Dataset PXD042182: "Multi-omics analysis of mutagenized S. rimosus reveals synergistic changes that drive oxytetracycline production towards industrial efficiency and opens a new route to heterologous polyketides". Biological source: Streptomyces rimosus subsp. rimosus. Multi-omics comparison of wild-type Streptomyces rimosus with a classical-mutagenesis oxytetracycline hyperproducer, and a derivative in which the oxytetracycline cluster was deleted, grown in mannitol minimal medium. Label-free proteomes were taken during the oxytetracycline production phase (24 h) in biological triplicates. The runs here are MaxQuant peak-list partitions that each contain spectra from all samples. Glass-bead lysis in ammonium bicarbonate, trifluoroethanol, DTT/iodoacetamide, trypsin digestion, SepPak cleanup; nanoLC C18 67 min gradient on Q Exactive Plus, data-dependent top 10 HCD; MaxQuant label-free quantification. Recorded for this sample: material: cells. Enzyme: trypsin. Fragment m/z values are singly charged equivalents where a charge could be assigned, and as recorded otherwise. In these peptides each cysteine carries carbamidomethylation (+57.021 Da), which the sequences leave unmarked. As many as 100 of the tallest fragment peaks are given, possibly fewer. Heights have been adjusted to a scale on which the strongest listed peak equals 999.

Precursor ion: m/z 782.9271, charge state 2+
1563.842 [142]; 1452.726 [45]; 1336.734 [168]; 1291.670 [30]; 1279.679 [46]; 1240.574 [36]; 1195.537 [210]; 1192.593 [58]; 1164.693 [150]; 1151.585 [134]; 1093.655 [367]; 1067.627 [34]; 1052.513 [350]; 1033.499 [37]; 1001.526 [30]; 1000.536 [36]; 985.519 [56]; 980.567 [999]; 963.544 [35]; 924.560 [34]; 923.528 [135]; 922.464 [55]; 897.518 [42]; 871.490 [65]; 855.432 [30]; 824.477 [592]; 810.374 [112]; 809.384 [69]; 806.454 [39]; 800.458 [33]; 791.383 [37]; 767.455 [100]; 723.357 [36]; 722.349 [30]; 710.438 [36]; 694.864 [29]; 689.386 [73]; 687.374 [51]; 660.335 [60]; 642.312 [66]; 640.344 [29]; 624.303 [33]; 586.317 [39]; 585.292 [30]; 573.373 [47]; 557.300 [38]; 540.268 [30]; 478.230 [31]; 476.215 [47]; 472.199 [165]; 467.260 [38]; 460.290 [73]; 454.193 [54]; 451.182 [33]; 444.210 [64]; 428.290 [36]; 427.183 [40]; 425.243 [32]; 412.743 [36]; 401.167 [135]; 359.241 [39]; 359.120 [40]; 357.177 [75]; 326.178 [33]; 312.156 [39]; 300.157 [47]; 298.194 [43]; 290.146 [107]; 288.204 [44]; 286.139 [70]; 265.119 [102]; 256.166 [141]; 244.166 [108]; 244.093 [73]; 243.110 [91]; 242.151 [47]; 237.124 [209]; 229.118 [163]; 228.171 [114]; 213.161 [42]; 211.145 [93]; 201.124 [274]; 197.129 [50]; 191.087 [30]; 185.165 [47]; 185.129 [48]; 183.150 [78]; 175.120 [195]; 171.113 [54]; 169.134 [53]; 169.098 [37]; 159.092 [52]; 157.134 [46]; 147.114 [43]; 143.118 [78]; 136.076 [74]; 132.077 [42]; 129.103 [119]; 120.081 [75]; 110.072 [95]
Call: DLGDALGVGGHLTALR (99%)
Calculated monoisotopic mass: 1563.8369 Da
Error: +1.8 ppm
Intensity explained: 52%
Bonds covered: 14 of 15
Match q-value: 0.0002
Neutral mass: 1563.840 Da
Marked peaks: 175.120: y1+, 288.204: y2+, 359.241: y3+, 460.290: y4+, 573.373: y5+, 710.438: y6+, 767.455: y7+, 824.477: y8+, 412.743: y8++, 980.567: y10+, 1093.655: y11+, 1164.693: y12+, 1336.734: y14+, 229.118: b2+, 286.139: b3+, 401.167: b4+, 472.199: b5+, 585.292: b6+, 642.312: b7+, 855.432: b10+, 806.454: y8-H2O+, 963.544: y10-NH3+, 454.193: b5-H2O+, 624.303: b7-H2O+, 723.357: b8-H2O+, 201.124: a2+, 444.210: a5+, 143.118: internal LG-CO, 157.134: internal AL-CO, 171.113: internal LG, 185.129: internal AL, 242.151: internal ALG, 244.093: internal GDA, 300.157: internal DAL, 357.177: internal LGDA, 110.072: H immonium